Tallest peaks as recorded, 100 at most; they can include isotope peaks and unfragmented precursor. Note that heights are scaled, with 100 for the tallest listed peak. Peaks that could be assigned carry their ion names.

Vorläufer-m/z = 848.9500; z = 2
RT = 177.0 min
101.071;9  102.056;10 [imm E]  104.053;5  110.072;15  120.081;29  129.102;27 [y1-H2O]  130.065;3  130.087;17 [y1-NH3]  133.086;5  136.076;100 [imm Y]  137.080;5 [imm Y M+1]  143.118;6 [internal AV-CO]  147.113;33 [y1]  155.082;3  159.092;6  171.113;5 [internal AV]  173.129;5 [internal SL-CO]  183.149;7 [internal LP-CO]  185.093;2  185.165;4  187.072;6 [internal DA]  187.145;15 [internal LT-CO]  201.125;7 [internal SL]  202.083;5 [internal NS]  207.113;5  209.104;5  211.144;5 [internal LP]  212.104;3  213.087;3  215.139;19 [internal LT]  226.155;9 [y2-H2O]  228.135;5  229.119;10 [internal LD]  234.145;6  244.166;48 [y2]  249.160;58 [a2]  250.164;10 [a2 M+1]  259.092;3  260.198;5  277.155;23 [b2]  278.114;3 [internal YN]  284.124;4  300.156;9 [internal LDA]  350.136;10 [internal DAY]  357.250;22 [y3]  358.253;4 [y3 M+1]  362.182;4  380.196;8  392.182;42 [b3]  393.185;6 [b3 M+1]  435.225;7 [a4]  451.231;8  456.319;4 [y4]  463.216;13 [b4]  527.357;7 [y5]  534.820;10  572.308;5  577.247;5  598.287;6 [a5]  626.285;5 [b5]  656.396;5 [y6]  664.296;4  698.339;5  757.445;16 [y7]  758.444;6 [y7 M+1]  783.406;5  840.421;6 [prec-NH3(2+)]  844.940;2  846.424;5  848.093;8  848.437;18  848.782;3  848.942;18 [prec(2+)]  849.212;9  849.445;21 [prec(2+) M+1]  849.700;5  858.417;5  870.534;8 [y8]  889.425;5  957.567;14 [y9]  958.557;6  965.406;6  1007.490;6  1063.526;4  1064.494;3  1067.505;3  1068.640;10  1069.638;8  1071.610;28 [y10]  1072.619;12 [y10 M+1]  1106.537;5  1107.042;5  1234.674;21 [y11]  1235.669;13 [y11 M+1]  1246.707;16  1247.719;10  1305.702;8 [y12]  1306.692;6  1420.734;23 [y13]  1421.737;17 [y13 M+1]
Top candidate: YLDAYNSLTEAVLPK (90%)
PTMs: none; Elemental formula: C78H121N17O25; Theoretical neutral mass: 1695.8720 Da; Error: +7.9 ppm; Share of listed intensity explained: 71%; Bonds covered: 13 of 14; Species: Homo sapiens

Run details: Origin (species): Homo sapiens. Sample details: method: Q Exactive, LC-MS/MS. The method of fragmentation was HCD.